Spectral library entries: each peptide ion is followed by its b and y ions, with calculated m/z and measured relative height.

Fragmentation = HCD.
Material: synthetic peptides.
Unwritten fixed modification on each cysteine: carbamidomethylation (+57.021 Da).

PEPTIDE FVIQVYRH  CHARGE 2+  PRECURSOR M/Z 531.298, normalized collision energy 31
156.077	20	y1
247.144	78	b2
312.178	6	y2
351.688	9	y5++
360.228	8	b3
408.230	42	y6++
457.764	7	y7++
475.241	33	y3
488.287	3	b4
574.310	62	y4
702.368	92	y5
815.452	100	y6
906.520	10	b7
914.521	9	y7

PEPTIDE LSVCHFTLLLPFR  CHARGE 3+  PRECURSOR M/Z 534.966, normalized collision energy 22
201.123	13	b2
210.124	16	y3++
266.666	8	y4++
372.679	2	b6++
419.240	100	y3
423.202	9	b7++
479.744	19	b8++
532.324	43	y4
536.286	32	b9++
572.337	7	y9++
592.828	12	b10++
645.408	33	y5
652.353	21	y10++
701.887	50	y11++
745.403	68	y12++
758.492	7	y6
845.397	14	b7
859.540	5	y7
958.482	28	b8
1071.566	27	b9
1184.650	6	b10

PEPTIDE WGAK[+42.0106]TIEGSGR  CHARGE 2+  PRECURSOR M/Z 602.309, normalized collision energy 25
175.119	3	y1
232.140	10	y2
244.108	23	b2
315.145	21	b3
319.172	7	y3
376.194	53	y4
445.241	10	y8++
480.759	35	y9++
485.251	36	b4
505.237	53	y5
509.270	8	y10++
586.298	9	b5
618.321	53	y6
699.382	7	b6
719.368	100	y7
828.425	9	b7
889.474	45	y8
960.511	31	y9
972.479	2	b9
1017.532	53	y10

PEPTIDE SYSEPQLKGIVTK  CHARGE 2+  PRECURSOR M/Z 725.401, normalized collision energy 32
147.113	14	y1
248.160	32	y2
251.103	44	b2
338.135	21	b3
347.229	12	y3
443.790	2	y8++
460.313	2	y4
467.177	6	b4
492.316	70	y9++
517.334	20	y5
556.837	4	y10++
600.353	20	y11++
645.429	16	y6
681.885	5	y12++
692.289	2	b6
758.513	15	y7
805.373	3	b7
886.572	6	y8
983.625	100	y9
990.489	7	b9
1103.573	9	b10
1112.667	7	y10
1199.699	22	y11
1202.642	7	b11

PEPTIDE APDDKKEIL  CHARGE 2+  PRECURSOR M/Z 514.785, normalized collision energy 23
169.097	8	b2
430.740	17	y7++
449.237	92	b8++
479.266	100	y8++
860.472	17	y7

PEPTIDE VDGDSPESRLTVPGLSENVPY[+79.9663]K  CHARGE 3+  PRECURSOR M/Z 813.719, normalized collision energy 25
147.113	3	y1
215.103	9	b2
272.124	2	b3
387.151	4	b4
390.142	2	y2
474.183	5	b5
487.195	36	y3
528.751	2	b10++
579.275	12	b11++
586.264	3	y4
592.273	100	y10++
628.810	11	b12++
641.808	6	y11++
677.336	2	b13++
700.307	5	y5
705.847	2	b14++
762.389	6	b15++
805.905	3	b16++
829.349	4	y6
870.440	4	y15++
916.381	14	y7
976.982	11	b19++
983.488	24	y17++
1025.508	2	b20++
1027.004	12	y18++
1056.496	2	b10
1084.517	3	y19++
1086.487	7	y9
1113.028	18	y20++
1157.543	10	b11
1170.541	11	y21++
1183.539	53	y10
1256.612	45	b12

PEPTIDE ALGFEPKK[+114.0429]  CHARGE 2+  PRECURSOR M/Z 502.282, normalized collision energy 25
185.128	26	b2
242.150	10	b3
261.156	3	y1
372.208	2	b7++
381.711	5	y5++
389.218	2	b4
466.764	11	y7++
486.303	34	y3
518.261	3	b5
615.346	16	y4
743.409	10	b7
762.414	14	y5
819.436	100	y6

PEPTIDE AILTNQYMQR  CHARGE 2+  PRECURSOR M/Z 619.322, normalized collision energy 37
175.119	45	y1
185.128	81	b2
298.213	9	b3
303.178	19	y2
399.260	2	b4
434.218	33	y3
597.281	46	y4
725.340	33	y5
839.383	69	y6
940.431	100	y7
1053.515	75	y8

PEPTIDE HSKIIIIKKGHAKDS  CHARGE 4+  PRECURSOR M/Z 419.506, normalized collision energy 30
106.050	12	y1
221.077	11	y2
225.098	27	b2
233.642	12	b4++
279.138	5	y5++
290.184	32	b5++
307.648	3	y6++
328.526	3	y9+++
346.726	14	b6++
349.172	12	y3
353.193	30	b3
354.578	4	b9+++
366.221	17	y10+++
371.696	6	y7++
403.915	11	y11+++
419.271	5	b11+++
420.209	14	y4
435.743	60	y8++
466.277	37	b4
485.649	9	b13+++
492.285	100	y9++
513.319	11	y14+++
523.991	11	b14+++
548.827	94	y10++
557.268	6	y5
579.361	28	b5
605.369	26	y11++
614.289	24	y6
661.911	8	y12++
692.445	12	b6
725.959	4	y13++
742.384	35	y7
805.529	3	b7
870.479	22	y8
983.563	5	y9

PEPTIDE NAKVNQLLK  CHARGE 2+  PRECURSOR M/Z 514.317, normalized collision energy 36
147.113	54	y1
186.087	19	b2
260.197	38	y2
314.182	16	b3
328.180	15	b6++
373.281	18	y3
413.251	29	b4
421.777	38	y7++
457.295	27	y8++
501.340	7	y4
527.294	7	b5
615.382	53	y5
655.352	39	b6
714.451	100	y6
768.436	19	b7
842.546	47	y7
881.520	2	b8
913.583	8	y8

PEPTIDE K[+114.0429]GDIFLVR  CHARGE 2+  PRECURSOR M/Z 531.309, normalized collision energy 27
175.119	45	y1
274.187	34	y2
300.167	18	b2
387.271	33	y3
415.194	28	b3
528.278	36	b4
534.340	90	y4
647.424	42	y5
675.346	18	b5
762.451	73	y6
788.430	18	b6
819.472	100	y7
887.499	21	b7

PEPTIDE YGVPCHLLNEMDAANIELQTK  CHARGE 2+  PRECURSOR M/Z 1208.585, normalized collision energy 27
248.160	50	y2
376.219	50	y3
489.303	100	y4
618.346	100	y5
714.303	50	b6
827.387	100	b7
940.471	50	b8
987.547	100	y9
1049.009	100	y18++
1476.700	50	y13

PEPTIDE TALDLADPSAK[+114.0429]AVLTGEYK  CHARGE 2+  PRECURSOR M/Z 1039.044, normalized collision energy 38
147.113	18	y1
173.092	100	b2
286.176	23	b3
310.176	54	y2
401.203	92	b4
496.240	31	y4
514.287	11	b5
597.288	48	y5
689.372	18	y12++
710.372	67	y6
809.440	34	y7
880.477	52	y8
1122.615	18	y9
1193.652	11	y10
1280.684	7	y11
1377.737	50	y12
1492.764	11	y13
1563.801	5	y14

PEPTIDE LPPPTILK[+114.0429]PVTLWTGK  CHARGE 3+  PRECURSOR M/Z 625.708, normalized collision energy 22
211.144	19	b2
305.182	1	y3
308.197	2	b3
451.261	21	y8++
487.805	21	b8++
491.261	2	y4
506.297	2	b5
536.332	2	b9++
572.330	6	y9++
585.866	10	b10++
604.345	3	y5
619.381	10	b6
628.872	3	y10++
636.390	4	b11++
692.932	1	b12++
705.393	11	y6
732.465	13	b7
784.464	6	y13++
804.461	2	y7
832.990	100	y14++
881.517	7	y15++
901.514	51	y8
974.603	10	b8